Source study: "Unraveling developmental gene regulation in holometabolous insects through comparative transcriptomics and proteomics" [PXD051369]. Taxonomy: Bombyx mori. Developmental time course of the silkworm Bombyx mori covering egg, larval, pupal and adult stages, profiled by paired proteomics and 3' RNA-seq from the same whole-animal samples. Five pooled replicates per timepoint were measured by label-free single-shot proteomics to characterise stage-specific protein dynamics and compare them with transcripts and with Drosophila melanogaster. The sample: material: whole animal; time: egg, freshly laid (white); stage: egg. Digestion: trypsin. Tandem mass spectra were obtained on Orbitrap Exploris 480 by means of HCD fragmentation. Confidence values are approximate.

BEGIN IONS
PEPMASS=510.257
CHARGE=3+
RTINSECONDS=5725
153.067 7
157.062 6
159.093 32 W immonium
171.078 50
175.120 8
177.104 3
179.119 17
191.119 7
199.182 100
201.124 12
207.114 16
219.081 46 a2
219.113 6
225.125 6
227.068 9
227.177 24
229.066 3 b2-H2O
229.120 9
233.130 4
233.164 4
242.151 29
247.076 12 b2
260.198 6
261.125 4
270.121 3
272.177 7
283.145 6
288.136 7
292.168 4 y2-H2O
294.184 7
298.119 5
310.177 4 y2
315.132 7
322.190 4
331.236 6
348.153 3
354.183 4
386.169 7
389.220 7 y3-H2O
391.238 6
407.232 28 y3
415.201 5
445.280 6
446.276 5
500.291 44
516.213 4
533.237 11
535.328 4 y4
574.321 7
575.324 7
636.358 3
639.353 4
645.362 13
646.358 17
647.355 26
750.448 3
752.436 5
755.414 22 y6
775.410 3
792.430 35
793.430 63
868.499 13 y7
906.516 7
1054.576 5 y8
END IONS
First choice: DMVEWLGYKPYK 0.99
PTMs: none; Explained intensity: 21%; Backbone bonds with an ion: 7 of 11; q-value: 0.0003; Organism: Bombyx mori; Observed mass: 1527.749 Da; Residues the ladder does not order: D1-M2, V3-E4, G7-Y8, Y11-K12
Probable second peptide in the scan: LIFAENAIK (2+, m/z 509.80): b2 227.177, y2 260.198, y3 331.236, y4 445.280, y5 574.321, y6 645.362, y7 792.430